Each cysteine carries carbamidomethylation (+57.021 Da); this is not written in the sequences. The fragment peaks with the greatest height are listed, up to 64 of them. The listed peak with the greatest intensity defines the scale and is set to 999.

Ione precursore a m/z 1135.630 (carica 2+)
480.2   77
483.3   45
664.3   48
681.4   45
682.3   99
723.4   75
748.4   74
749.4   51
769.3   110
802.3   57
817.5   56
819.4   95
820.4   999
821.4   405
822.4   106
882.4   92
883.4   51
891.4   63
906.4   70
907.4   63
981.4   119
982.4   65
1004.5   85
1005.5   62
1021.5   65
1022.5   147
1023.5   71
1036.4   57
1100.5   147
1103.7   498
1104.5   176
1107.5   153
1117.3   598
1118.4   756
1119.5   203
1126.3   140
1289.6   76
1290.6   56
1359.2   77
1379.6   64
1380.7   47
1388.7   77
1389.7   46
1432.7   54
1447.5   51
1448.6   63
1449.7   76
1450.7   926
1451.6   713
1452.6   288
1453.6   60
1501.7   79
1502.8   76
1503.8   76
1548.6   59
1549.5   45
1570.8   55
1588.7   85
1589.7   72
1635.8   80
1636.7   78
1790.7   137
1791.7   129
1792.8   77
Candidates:
1. LLSR[Label:13C(6)15N(4)]PQDALEGVVLSPSLEAR[Label:13C(6)15N(4)] [strong, 90%]
PTMs: a heavy SILAC label on R4 and a heavy SILAC label on R21; Backbone bonds with an ion: 9 of 20; Observed mass: 2269.245 Da
Peaks accounted for:
480.2   77 = ?
483.3   45 = ?
664.3   48 = y_6-H2O
681.4   45 = ?
682.3   99 = y_6
723.4   75 = ?
748.4   74 = ?
749.4   51 = ?
769.3   110 = y_7
802.3   57 = b_7-H2O
817.5   56 = ?
819.4   95 = ?
820.4   999 = b_7
821.4   405 = b_7 13C
822.4   106 = ?
882.4   92 = y_8
883.4   51 = y_8 13C
891.4   63 = b_8
906.4   70 = ?
907.4   63 = ?
981.4   119 = y_9
982.4   65 = y_9 13C
1004.5   85 = b_9
1005.5   62 = b_9 13C
1021.5   65 = ?
1022.5   147 = y_19^2
1023.5   71 = ?
1036.4   57 = ?
1100.5   147 = ?
1103.7   498 = ?
1104.5   176 = ?
1107.5   153 = ?
1117.3   598 = ?
1118.4   756 = ?
1119.5   203 = ?
1126.3   140 = parent-H2O^2
1289.6   76 = b_12
1290.6   56 = b_12 13C
1359.2   77 = ?
1379.6   64 = y_13
1380.7   47 = y_13 13C
1388.7   77 = b_13
1389.7   46 = b_13 13C
1432.7   54 = y_14-H2O
1447.5   51 = ?
1448.6   63 = ?
1449.7   76 = ?
1450.7   926 = y_14
1451.6   713 = y_14 13C
1452.6   288 = ?
1453.6   60 = ?
1501.7   79 = b_14
1502.8   76 = b_14 13C
1503.8   76 = ?
1548.6   59 = ?
1549.5   45 = ?
1570.8   55 = b_15-H2O
1588.7   85 = b_15
1589.7   72 = b_15 13C
1635.8   80 = ?
1636.7   78 = ?
1790.7   137 = y_17
1791.7   129 = y_17 13C
1792.8   77 = ?

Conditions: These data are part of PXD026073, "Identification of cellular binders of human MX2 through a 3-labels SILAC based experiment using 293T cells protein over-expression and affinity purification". The sample derives from Homo sapiens. Sample conditions: strain: 293T; material: cell lysate; extract: streptavidin affinity purification. Proteolysis: trypsin. Mass spectrometer used: LTQ Orbitrap Velos. Fragment m/z values are accurate only to about 0.5.